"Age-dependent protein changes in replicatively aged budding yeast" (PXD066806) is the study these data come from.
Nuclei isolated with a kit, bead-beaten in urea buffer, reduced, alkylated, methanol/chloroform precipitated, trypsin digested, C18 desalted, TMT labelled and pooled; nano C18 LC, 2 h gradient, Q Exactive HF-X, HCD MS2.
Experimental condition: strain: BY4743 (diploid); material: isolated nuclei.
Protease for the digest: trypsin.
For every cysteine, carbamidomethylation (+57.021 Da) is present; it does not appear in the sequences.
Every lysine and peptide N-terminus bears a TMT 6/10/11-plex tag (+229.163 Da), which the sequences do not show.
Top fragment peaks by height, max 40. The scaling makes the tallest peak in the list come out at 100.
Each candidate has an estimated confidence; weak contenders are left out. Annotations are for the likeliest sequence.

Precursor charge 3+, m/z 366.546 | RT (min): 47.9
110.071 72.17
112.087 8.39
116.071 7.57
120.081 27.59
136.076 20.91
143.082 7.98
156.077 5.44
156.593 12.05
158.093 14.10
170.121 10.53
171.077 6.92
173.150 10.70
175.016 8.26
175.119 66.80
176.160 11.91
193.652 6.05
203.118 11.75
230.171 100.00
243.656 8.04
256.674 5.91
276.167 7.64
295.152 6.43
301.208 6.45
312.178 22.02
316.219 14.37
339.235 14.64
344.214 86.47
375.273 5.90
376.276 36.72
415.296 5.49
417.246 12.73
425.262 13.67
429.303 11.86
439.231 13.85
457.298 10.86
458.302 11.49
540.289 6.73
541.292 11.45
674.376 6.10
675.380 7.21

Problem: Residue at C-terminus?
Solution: R = arginine.

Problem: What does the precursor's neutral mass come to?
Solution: Using (m/z − 1.00728) × 3, the mass is 1096.616 Da.

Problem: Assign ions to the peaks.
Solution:
y1	175.119
y2	312.178
y2++	156.593
y3	425.262
y4	540.289
b1	344.214
b2	457.298
y1-NH3	158.093
y2-NH3	295.152
a1	316.219
a2	429.303
immonium H	110.071
immonium R-NH3	112.087
whole tag	230.171

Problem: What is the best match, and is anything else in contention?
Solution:
1) NITDLHR - confident

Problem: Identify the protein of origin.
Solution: Isoleucine--tRNA ligase, cytoplasmic (ILS1, P09436), residues 496 to 502.

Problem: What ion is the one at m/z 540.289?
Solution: Peak at m/z 540.289, assigned y4: the last 4 residues (DLHR), charge 1+.

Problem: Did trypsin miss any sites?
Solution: It has none.